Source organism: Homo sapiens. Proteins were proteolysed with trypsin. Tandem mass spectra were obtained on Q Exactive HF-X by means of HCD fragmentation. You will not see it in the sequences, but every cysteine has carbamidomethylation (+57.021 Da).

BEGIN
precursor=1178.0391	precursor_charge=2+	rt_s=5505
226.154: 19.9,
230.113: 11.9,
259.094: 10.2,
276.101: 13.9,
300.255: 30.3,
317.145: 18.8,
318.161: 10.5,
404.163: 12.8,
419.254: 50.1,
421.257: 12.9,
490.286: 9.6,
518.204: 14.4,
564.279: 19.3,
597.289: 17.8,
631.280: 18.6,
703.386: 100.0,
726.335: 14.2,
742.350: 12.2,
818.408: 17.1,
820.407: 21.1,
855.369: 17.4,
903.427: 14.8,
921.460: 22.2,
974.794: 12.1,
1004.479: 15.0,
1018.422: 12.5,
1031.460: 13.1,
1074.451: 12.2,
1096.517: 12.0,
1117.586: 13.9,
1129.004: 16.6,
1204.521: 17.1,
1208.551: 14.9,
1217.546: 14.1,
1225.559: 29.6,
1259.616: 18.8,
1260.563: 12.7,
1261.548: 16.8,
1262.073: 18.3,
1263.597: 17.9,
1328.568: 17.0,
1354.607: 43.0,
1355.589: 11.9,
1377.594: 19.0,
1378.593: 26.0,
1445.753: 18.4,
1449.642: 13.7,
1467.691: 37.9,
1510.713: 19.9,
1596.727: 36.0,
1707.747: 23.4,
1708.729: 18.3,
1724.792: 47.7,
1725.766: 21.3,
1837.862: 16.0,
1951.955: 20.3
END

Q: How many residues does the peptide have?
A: Peptide length = 19 residues.

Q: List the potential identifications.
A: M(+15.99)QQNIQELEEQLEEEESAR(+6.02)
Confidence: very strong
Other candidates: nothing close

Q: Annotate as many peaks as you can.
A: 276.101 = b(2)+, 404.163 = b(3)+, 518.204 = b(4)+, 597.289 = y(5)+, 631.280 = b(5)+, 726.335 = y(6)+, 855.369 = y(7)+, 1096.517 = y(9)+, 1208.551 = y(10)-NH3+, 1225.559 = y(10)+, 1354.607 = y(11)+, 1467.691 = y(12)+, 1596.727 = y(13)+, 1707.747 = y(14)-NH3+, 1724.792 = y(14)+, 1837.862 = y(15)+

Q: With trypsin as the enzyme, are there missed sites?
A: No missed sites.

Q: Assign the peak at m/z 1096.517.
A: The peak at m/z 1096.517 is the ion y(9)+, which here means the last 9 residues (QLEEEESAR), charge 1+.

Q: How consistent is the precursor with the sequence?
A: -0.1 ppm, based on a calculated m/z of 1178.0392.